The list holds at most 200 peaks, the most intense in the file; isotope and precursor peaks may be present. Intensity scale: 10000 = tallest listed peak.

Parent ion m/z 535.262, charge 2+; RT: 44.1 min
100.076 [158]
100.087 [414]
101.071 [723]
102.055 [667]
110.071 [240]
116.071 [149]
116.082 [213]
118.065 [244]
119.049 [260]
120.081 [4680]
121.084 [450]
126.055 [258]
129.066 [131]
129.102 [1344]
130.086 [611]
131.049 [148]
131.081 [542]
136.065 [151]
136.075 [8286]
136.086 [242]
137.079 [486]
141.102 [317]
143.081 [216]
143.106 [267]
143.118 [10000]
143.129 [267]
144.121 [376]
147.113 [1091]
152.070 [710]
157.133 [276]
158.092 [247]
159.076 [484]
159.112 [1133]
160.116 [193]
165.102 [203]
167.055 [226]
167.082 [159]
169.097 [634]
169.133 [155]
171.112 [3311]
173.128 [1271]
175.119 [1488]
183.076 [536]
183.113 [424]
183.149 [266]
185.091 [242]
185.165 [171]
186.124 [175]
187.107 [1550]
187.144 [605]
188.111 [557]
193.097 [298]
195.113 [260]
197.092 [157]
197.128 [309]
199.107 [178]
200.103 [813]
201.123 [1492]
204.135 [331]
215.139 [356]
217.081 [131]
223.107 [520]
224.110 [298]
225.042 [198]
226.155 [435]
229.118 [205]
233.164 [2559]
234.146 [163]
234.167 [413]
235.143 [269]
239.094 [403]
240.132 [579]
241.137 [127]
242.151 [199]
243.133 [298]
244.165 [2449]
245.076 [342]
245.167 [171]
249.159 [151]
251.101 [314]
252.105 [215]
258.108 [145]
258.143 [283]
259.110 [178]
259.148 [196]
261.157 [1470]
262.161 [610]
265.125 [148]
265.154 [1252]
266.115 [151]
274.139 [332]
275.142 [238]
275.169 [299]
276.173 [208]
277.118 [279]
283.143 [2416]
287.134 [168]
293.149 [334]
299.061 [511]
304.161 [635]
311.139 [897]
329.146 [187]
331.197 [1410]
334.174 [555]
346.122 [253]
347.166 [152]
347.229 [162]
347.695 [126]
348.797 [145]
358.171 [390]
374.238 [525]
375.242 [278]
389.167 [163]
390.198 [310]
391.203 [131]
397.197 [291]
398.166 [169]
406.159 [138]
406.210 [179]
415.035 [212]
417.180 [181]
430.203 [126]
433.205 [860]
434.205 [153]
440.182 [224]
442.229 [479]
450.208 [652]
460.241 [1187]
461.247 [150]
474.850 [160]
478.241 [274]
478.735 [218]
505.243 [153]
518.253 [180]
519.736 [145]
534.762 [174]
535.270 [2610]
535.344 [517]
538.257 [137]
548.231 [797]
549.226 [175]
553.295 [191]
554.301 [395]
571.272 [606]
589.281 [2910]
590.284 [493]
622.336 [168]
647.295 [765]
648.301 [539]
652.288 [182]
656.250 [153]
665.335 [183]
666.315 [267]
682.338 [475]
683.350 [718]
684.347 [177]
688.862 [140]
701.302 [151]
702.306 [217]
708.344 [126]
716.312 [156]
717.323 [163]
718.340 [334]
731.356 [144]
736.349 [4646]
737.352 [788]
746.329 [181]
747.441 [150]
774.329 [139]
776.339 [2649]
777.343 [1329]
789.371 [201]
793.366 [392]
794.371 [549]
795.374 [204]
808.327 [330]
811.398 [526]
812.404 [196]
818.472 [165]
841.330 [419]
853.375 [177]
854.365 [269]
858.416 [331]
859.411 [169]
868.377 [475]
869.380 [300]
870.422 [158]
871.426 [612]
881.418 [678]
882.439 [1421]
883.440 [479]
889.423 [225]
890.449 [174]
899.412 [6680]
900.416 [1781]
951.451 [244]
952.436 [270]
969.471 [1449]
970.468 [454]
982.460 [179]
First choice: AVYFEESPK, 99%
Modifications: none | Chemical formula: C50H72N10O16 | Calculated mass: 1068.5128 Da | Share of listed intensity explained: 48% | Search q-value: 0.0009 | Source protein: Aminopeptidase (AXG93_1193s1200, A0A176WNE6) | Location: 231-239 | Residues whose order the peaks leave open: A1-V2
Fragment annotation: 102.055 (imm. E) | 120.081 (imm. F) | 121.084 (imm. F isotope) | 129.102 (y(1)-H2O) | 130.086 (y(1)-NH3) | 136.075 (imm. Y) | 137.079 (imm. Y isotope) | 143.118 (a(2)) | 144.121 (a(2) isotope) | 147.113 (y(1)) | 167.082 (internal SP-H2O) | 171.112 (b(2)) | 185.091 (internal SP) | 217.081 (internal ES) | 226.155 (y(2)-H2O) | 244.165 (y(2)) | 245.167 (y(2) isotope) | 277.118 (internal FE) | 283.143 (internal YF-CO) | 311.139 (internal YF) | 331.197 (y(3)) | 334.174 (b(3)) | 346.122 (internal EES) | 406.159 (internal FEE) | 440.182 (internal YFE) | 442.229 (y(4)-H2O) | 450.208 (y(7)(2+)) | 460.241 (y(4)) | 461.247 (y(4) isotope) | 571.272 (y(5)-H2O) | 589.281 (y(5)) | 590.284 (y(5) isotope) | 718.340 (y(6)-H2O) | 736.349 (y(6)) | 737.352 (y(6) isotope) | 899.412 (y(7)) | 900.416 (y(7) isotope)

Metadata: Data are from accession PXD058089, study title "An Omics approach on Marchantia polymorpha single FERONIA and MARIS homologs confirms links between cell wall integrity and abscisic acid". Taxon: Marchantia polymorpha. Proteins were subjected to digestion with trypsin. Acquired on Q Exactive Plus with HCD.